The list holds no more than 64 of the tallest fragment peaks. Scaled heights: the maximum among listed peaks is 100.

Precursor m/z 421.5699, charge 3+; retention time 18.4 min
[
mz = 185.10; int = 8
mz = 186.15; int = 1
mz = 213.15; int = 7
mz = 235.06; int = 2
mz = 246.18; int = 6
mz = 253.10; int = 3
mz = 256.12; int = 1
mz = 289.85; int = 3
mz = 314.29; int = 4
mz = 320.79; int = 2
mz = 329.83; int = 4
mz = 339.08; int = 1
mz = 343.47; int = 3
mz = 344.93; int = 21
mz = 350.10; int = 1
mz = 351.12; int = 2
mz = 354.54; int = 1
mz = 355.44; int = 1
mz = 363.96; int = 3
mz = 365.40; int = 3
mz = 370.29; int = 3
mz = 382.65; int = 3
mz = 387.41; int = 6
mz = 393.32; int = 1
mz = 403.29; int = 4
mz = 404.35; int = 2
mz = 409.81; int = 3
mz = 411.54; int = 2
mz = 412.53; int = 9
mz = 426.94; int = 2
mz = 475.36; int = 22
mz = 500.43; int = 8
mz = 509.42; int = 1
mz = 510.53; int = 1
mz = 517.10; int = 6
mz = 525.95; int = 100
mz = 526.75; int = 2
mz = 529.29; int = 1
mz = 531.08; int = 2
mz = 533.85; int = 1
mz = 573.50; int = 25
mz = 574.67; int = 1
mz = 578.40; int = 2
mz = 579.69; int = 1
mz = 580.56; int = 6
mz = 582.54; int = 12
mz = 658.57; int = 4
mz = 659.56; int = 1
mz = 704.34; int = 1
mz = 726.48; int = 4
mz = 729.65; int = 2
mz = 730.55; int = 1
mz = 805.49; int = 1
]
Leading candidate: VLTPGKEYEVK
Confidence: 0.98
Formula: C58H95N13O18 | Share of listed intensity explained: 65% | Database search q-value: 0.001 | Organism: Bacillus subtilis | Precursor neutral mass: 1261.688 Da
Matched peaks: 185.10 = a2; 213.15 = b2; 246.18 = y2; 314.29 = b3; 344.93 = y9-H2O^3; 475.36 = y8^2; 525.95 = y9^2; 573.50 = y10-H2O^2; 582.54 = y10^2

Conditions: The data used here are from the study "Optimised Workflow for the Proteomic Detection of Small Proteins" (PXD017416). The sample is from Bacillus subtilis subsp. subtilis str. 168. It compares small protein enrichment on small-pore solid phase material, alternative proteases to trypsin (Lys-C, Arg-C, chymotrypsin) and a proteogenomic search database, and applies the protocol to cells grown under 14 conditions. Experimental condition: strain: 168 trp+; material: cells (intracellular proteins); extract: Arg-C digest; method: LTQ Orbitrap Elite, CID. Enzyme used for proteolysis: trypsin. The method of fragmentation was CID. The fragment scans are low resolution (about ±0.5 m/z).